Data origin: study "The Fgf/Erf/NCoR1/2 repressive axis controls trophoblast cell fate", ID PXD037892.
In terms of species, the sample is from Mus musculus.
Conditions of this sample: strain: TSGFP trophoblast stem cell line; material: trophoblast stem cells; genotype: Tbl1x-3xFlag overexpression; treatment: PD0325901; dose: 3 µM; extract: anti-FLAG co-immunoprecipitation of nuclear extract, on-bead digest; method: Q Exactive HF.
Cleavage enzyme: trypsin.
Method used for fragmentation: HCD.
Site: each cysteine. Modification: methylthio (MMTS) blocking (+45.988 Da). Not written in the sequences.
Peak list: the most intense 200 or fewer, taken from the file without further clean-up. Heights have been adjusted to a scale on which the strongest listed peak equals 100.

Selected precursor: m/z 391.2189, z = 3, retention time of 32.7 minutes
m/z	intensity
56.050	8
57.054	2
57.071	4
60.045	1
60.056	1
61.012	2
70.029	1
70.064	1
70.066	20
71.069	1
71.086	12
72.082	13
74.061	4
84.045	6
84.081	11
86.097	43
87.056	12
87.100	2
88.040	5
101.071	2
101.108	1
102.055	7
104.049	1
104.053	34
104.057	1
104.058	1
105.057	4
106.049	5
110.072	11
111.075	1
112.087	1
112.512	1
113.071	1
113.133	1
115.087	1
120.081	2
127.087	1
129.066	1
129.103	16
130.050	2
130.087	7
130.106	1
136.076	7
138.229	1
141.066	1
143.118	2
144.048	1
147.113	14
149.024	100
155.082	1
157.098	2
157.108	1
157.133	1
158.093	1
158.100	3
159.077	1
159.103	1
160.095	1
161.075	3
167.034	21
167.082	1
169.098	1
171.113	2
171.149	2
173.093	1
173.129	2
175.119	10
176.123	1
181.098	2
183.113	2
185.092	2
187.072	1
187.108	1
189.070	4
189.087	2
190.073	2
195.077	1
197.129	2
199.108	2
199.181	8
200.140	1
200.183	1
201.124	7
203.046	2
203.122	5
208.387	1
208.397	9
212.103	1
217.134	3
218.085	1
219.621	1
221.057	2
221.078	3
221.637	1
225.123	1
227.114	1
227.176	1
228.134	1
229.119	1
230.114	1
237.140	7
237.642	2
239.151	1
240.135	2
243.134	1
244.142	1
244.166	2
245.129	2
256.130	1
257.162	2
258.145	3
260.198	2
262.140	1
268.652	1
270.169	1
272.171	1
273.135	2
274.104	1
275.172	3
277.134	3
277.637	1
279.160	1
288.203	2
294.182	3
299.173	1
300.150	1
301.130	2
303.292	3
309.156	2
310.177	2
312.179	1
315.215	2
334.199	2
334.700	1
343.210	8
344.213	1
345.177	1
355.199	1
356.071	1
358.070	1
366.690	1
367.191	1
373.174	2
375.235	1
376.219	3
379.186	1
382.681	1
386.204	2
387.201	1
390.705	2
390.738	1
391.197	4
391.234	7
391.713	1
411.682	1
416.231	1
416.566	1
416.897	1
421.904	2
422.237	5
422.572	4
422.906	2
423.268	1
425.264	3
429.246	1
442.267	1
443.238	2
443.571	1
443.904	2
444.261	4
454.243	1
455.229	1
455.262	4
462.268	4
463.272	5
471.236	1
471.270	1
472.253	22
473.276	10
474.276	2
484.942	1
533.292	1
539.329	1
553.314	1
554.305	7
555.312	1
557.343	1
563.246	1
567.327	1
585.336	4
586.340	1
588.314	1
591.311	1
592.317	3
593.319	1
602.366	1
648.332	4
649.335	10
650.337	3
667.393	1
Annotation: imm(S) 60.045, imm(P) 70.066, imm(P) isotope 71.069, imm(V) 72.082, y1++ 74.061, imm(E-H2O) 84.045, imm(K-NH3) 84.081, imm(L/I) 86.097, imm(N) 87.056, imm(L/I) isotope 87.100, imm(Q) 101.071, imm(K) 101.108, imm(E) 102.055, imm(R-NH3) 112.087, y1-H2O 129.103, y1-NH3 130.087, y1-H2O isotope 130.106, y1 147.113, b2-NH3 227.114, y4-H2O++ 228.134, y4++ 237.140, y4++ isotope 237.642, b2 244.142, y2-H2O 257.162, y2-NH3 258.145, y2 275.172, y8+++ 310.177, a3 315.215, b3 343.210, b3 isotope 344.213, y3 376.219, b4-H2O 454.243, b4-NH3 455.229, y4-H2O 455.262, b4 472.253, y4 473.276, y4 isotope 474.276, a5 557.343, b5-H2O 567.327, b5 585.336, b5 isotope 586.340
Best hit: RSVELNPTQK - 99%
Formula: C49H86N16O17; Calculated mass: 1170.6357 Da; Cleavages seen: 8 of 9; Protein: E3 SUMO-protein ligase RanBP2 (Ranbp2, Q9ERU9); Location: 85-94; Taxon: Mus musculus; Order taken from the database: R1-S2
Probably co-isolated: MGESSLR, charge 2, m/z 390.19; its peaks: y1 175.119, b2 189.070, y2 288.203, y3 375.235, y4 462.268, y5 591.311, y6 648.332